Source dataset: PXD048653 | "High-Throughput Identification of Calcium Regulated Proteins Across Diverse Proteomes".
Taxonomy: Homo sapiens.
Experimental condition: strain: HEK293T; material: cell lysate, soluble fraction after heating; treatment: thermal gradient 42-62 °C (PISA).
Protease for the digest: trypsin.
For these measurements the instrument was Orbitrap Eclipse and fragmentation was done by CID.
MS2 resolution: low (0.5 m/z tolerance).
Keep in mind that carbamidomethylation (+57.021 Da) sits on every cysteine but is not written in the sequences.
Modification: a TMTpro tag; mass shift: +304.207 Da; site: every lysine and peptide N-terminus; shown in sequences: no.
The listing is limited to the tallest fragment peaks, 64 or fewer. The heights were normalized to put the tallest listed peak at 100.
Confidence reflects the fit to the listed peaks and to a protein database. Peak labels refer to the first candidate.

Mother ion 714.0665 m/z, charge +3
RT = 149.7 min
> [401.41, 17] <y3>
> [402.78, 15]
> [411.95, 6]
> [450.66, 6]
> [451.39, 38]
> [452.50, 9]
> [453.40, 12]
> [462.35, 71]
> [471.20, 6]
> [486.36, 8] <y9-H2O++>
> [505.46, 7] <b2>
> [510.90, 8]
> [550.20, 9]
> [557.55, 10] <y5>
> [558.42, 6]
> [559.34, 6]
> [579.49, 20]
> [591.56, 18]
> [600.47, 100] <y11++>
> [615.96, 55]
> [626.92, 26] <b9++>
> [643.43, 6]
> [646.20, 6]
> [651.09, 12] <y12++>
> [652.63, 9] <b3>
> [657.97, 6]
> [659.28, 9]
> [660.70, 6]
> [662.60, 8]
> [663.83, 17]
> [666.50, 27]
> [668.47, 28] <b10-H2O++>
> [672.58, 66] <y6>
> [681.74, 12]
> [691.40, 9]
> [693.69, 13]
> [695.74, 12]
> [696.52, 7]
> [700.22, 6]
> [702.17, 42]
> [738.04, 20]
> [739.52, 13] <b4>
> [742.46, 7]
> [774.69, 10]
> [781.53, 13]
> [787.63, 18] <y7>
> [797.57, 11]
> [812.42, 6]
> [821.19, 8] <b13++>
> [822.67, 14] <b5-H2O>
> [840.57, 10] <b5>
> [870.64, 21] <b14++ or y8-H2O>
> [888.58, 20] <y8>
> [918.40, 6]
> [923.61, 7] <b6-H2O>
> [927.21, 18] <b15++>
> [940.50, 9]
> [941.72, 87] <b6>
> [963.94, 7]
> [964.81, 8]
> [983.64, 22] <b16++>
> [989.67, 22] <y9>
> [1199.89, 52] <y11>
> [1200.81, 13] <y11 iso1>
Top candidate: SLFSTTPLTTDDGVLLR [0.99]
Chemical formula: C89[13C]7H159N21[15N]2O31; Matched intensity: 52%; Bonds covered: 14 of 16; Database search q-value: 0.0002; From protein: Dual E2 ubiquitin-conjugating enzyme/E3 ubiquitin-protein ligase BIRC6 (BIRC6, Q9NR09); Protein positions: 4219-4235; Precursor neutral mass: 2139.178 Da